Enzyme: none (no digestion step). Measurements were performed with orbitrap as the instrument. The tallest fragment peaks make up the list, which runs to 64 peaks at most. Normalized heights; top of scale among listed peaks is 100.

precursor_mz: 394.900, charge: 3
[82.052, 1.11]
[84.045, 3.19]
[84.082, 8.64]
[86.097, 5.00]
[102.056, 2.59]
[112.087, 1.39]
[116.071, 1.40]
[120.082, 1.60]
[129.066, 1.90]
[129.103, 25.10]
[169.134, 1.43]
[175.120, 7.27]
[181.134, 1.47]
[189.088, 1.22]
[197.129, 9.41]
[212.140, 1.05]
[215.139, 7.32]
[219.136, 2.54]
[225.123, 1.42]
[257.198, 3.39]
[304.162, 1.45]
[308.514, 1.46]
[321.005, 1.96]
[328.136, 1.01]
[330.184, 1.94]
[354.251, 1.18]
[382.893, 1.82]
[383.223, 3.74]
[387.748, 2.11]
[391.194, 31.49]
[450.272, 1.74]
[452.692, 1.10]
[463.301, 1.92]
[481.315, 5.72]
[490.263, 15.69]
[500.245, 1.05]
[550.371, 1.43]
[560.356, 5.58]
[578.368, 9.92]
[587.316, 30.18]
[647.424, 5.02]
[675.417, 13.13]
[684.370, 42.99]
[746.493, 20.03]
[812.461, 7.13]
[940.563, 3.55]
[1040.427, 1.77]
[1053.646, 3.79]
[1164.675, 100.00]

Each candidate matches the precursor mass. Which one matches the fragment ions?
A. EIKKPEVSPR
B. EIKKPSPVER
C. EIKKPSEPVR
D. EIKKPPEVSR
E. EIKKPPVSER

E, namely EIKKPPVSER. Series b and y, matched ions: 6 for A, 7 for B, 6 for C, 7 for D and 9 for E.

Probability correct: 0.99
Fragment annotation: 175.120: y1, 304.162: y2, 391.194: y3, 490.263: y4, 587.316: y5, 684.370: y6, 812.461: y7, 940.563: y8, 1053.646: y9, 225.123: b2-H2O, 481.315: b4-H2O, 578.368: b5-H2O, 675.417: b6-H2O, 387.748: b7-H2O 2+, 102.056: a1, 215.139: a2, 169.134: PV-CO internal, 197.129: PV internal, 257.198: KK internal, 354.251: KKP internal, 84.045: imm E-H2O, 84.082: imm K-NH3, 86.097: imm L/I, 112.087: imm R-NH3